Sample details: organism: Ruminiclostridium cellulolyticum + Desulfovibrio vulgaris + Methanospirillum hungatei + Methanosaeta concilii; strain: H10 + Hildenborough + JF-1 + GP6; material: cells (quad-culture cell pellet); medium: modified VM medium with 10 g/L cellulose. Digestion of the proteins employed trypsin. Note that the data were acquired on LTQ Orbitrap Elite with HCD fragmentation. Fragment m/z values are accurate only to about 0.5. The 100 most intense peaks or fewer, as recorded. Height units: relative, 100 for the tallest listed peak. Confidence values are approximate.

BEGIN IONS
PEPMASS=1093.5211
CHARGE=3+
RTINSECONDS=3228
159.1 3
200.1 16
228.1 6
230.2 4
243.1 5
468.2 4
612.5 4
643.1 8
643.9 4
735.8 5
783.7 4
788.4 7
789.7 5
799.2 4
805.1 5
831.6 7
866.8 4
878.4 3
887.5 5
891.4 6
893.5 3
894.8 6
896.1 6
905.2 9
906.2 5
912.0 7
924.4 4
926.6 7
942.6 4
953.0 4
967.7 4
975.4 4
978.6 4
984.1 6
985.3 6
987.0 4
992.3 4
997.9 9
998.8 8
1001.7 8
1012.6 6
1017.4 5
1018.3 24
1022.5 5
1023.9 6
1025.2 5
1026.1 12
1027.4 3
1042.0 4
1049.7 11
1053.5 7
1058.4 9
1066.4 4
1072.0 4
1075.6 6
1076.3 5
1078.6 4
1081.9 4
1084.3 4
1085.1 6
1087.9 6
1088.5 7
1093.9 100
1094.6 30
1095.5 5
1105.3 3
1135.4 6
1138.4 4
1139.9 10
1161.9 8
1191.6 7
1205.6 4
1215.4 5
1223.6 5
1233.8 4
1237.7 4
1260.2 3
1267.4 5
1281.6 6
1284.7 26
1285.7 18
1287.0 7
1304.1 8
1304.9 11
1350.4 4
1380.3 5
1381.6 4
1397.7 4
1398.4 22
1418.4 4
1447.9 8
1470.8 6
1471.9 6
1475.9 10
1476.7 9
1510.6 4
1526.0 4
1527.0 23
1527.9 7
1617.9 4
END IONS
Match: NITGVSTDVLHGDSQHFWPYGLNYSSEVR (0.90)
Elemental formula: C146H212N40O47; Calculated mass: 3277.5429 Da; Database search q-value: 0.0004; Taxon: Ruminiclostridium cellulolyticum; Observed mass: 3277.541 Da; Residues the ladder does not order: N1-I2, G4-V5, S6-T7, H11-Q15, P19-R29
Interpreted peaks: 159.1 (imm. W); 200.1 (a2); 228.1 (b2); 468.2 (b5-17); 643.1 (y11^2+); 735.8 (y12^2+); 788.4 (b8); 831.6 (b16^2+); 878.4 (y14^2+); 887.5 (b9); 905.2 (b17^2+); 997.9 (b18^2+); 1018.3 (y27^3+); 1087.9 (prec-18^3+); 1139.9 (y19^2+); 1284.7 (y11); 1285.7 (y11 M+1); 1304.1 (y22^2+); 1397.7 (y24^2+); 1470.8 (y12); 1471.9 (y12 M+1); 1475.9 (y26^2+); 1617.9 (y13)